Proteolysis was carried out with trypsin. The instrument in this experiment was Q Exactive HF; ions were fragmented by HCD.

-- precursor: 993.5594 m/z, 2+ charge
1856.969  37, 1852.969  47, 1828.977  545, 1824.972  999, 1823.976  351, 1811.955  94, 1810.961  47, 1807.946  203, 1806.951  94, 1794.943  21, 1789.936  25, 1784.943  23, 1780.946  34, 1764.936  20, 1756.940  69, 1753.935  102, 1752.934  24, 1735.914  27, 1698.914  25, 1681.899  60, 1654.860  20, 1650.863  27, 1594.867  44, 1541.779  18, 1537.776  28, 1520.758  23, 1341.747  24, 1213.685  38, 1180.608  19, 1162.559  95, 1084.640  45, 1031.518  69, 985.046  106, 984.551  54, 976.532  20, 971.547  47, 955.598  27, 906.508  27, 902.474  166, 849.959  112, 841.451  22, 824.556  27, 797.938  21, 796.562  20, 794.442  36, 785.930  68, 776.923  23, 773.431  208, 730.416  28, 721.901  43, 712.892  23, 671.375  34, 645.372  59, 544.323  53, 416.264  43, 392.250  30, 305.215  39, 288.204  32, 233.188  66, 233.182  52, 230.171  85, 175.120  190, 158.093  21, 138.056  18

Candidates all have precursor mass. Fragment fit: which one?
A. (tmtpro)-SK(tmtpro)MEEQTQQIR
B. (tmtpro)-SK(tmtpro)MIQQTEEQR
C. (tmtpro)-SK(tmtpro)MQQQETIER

A, (tmtpro)-SK(tmtpro)MEEQTQQIR.

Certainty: confident
Assigned peaks: y1-NH3 (158.093), y1 (175.120), y2 (288.204), cleaved tag (305.215), b1 (392.250), y3 (416.264), y4 (544.323), y5 (645.372), b6(2+) (671.375), b7-H2O(2+) (712.892), b7(2+) (721.901), y6 (773.431), b8-H2O(2+) (776.923), b8(2+) (785.930), a2 (796.562), y10(2+) (797.938), b2 (824.556), b9-NH3(2+) (841.451), b9(2+) (849.959), y7 (902.474), b10(2+) (906.508), b3 (955.598), precursor-H2O(2+) (984.551), precursor-NH3(2+) (985.046), y8 (1031.518), b4 (1084.640), y9 (1162.559), b5 (1213.685), b6 (1341.747), y10 (1594.867), b9-NH3 (1681.899), b9 (1698.914)